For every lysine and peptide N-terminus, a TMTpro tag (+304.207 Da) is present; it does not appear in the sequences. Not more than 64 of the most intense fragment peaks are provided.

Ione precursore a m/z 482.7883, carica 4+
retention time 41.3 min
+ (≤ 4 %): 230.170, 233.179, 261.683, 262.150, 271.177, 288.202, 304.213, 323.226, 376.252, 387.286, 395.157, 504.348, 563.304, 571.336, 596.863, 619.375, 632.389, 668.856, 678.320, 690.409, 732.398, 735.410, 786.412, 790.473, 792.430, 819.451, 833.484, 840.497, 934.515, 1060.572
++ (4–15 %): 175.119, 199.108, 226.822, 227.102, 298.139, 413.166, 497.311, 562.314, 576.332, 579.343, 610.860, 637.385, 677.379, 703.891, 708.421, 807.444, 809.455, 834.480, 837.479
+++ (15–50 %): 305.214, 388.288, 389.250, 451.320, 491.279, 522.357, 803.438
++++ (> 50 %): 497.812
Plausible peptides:
1) ADAKPEADAK: 0.99
Mods: only the fixed ones
Formula: C66[13C]21H145N15[15N]6O26
Theoretical neutral mass: 1927.1196 Da
Cleavages seen: 8 of 9
Measured neutral mass: 1927.124 Da
Order not shown by the fragments: P5-E6
Ions assigned:
ion	m/z
PE-28 internal	199.108
PE internal	227.102
y2^2+	261.683
PEA internal	298.139
cleaved tag	305.214
b1	376.252
PEAD internal	413.166
y1	451.320
b2	491.279
b4^2+	497.812
y2-18	504.348
y2	522.357
b3	562.314
b6^2+	610.860
y3-18	619.375
y3	637.385
y4-18	690.409
b8^2+	703.891
y4	708.421
y5-18	819.451
y6	934.515

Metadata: Proteins were proteolysed with trypsin. MS/MS acquired on Orbitrap Fusion Lumos.